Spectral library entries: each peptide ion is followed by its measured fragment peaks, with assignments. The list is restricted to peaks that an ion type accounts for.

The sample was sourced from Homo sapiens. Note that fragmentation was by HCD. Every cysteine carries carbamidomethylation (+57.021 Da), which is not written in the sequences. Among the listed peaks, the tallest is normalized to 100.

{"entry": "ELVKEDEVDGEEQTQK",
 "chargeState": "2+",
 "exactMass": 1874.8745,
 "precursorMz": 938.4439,
 "ions": [[129.102, 100, "y1-H2O+"], [130.087, 5, "y1-NH3+"], [147.113, 5, "y1+"], [212.101, 4, "int QT-H2O"], [215.139, 68, "a2+"], [225.124, 8, "b2-H2O+"], [228.170, 29, "int VK"], [230.115, 5, "int QT"], [243.134, 57, "b2+"], [257.163, 9, "y2-H2O+"], [258.144, 25, "y2-NH3+"], [275.170, 8, "y2+"], [324.190, 6, "b3-H2O+"], [342.203, 5, "b3+"], [373.170, 8, "int KED"], [376.219, 30, "y3+"], [487.253, 19, "y4-NH3+"], [504.274, 9, "y4+"], [581.332, 18, "b5-H2O+"], [599.339, 10, "b5+"], [633.322, 29, "y5+"], [767.843, 33, "y13++"], [819.384, 66, "y7+"], [929.449, 16, "parent-H2O++"], [929.938, 10, "parent-NH3++"], [934.410, 52, "y8+"], [1033.479, 19, "y9+"], [1162.529, 10, "y10+"], [1277.549, 38, "y11+"], [1406.606, 35, "y12+"], [1534.693, 19, "y13+"]]}
Conf.: high, 99%

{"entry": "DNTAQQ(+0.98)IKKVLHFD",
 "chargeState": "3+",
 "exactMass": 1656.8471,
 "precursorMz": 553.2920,
 "ions": [[101.072, 21, "imm. Q"], [110.072, 37, "imm. H"], [120.081, 100, "imm. F"], [145.097, 13, "int TA-CO"], [155.082, 9, "int TA-H2O"], [173.092, 8, "int TA"], [185.165, 5, "int VL-CO"], [200.103, 13, "int AQ"], [202.082, 19, "a2+"], [212.067, 20, "b2-H2O+"], [213.051, 29, "b2-NH3+"], [213.160, 5, "int VL"], [230.077, 48, "b2+"], [251.150, 16, "int LH"], [258.109, 15, "int QQ(+0.98)"], [281.113, 33, "y2+"], [283.140, 5, "int TAQ-H2O"], [285.134, 12, "int HF"], [301.150, 5, "int TAQ"], [313.114, 15, "b3-H2O+"], [314.098, 7, "b3-NH3+"], [329.146, 10, "int AQQ(+0.98)"], [331.125, 8, "b3+"], [350.219, 7, "int VLH"], [379.713, 5, "y6++"], [398.219, 7, "int LHF"], [418.172, 40, "y3+"], [430.194, 9, "int TAQQ(+0.98)"], [443.761, 5, "y7++"], [478.314, 9, "int KVLH"], [500.303, 9, "y8++"], [531.257, 17, "y4+"], [547.615, 5, "parent-NH3+++"], [555.819, 11, "y9-H2O++"], [564.825, 7, "y9++"], [619.848, 20, "y10-H2O++"], [620.342, 23, "y10-NH3++"], [628.854, 21, "y10++"], [630.326, 17, "y5+"], [664.373, 41, "y11++"], [705.892, 7, "y12-H2O++"], [714.896, 32, "y12++"], [758.420, 27, "y6+"], [763.407, 5, "y13-NH3++"], [886.516, 20, "y7+"], [999.600, 10, "y8+"], [1128.642, 7, "y9+"]]}
Conf.: fairly high, 95%

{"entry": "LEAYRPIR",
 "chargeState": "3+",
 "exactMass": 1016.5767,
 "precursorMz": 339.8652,
 "ions": [[112.087, 3, "imm. R-NH3"], [136.075, 29, "imm. Y"], [157.108, 2, "y1-H2O+"], [158.092, 7, "y1-NH3+"], [173.092, 3, "int EA-CO"], [175.118, 35, "y1+"], [183.076, 3, "int EA-H2O"], [201.087, 2, "int EA"], [207.112, 12, "int AY-CO"], [215.138, 30, "a2+"], [235.108, 3, "int AY"], [243.133, 6, "b2+"], [262.667, 1, "y4-NH3++"], [271.179, 2, "y4++"], [288.202, 2, "y2+"], [344.199, 7, "y5-NH3++"], [352.712, 9, "y5++"], [368.232, 4, "y3-NH3+"], [379.718, 5, "y6-NH3++"], [385.255, 41, "y3+"], [388.231, 100, "y6++"], [391.207, 6, "int AYR"], [443.748, 21, "y7-H2O++"], [452.752, 77, "y7++"], [520.246, 2, "int EAYR"], [524.330, 13, "y4-NH3+"], [687.394, 10, "y5-NH3+"], [702.388, 9, "a6+"], [712.378, 2, "b6-H2O+"], [730.385, 3, "b6+"]]}
Conf.: high, 99%